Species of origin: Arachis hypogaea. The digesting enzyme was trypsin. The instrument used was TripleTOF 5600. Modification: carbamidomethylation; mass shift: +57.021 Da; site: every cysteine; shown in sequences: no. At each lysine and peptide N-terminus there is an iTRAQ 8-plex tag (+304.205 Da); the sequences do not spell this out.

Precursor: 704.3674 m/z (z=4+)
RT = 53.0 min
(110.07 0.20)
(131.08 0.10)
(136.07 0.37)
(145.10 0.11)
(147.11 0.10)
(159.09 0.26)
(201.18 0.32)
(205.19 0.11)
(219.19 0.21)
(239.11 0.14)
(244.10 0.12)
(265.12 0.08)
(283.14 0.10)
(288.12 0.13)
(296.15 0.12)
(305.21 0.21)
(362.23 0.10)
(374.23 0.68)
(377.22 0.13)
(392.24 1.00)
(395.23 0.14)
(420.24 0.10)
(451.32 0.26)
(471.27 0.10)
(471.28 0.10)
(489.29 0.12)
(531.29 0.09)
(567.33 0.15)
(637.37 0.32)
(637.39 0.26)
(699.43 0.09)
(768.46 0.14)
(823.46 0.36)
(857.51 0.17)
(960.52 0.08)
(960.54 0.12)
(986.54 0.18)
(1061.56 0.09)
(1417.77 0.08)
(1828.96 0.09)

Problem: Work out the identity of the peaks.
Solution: y1+ at 451.32; y3+ at 637.39; y4+ at 823.46; y5+ at 960.52; y6+ at 1061.56; y6++ at 531.29; y9+ at 1417.77; y12+ at 1828.96; b1+ at 392.24; b2+ at 489.29; b4+ at 699.43; b6+ at 857.51; b7+ at 986.54; b2-H2O+ at 471.28; b5-H2O+ at 768.46; YT internal at 265.12; PPLS internal at 395.23; tag ion at 305.21

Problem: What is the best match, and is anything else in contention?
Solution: SPPLSAEFYTGWLTHWGEK
ID confidence: confident, 99%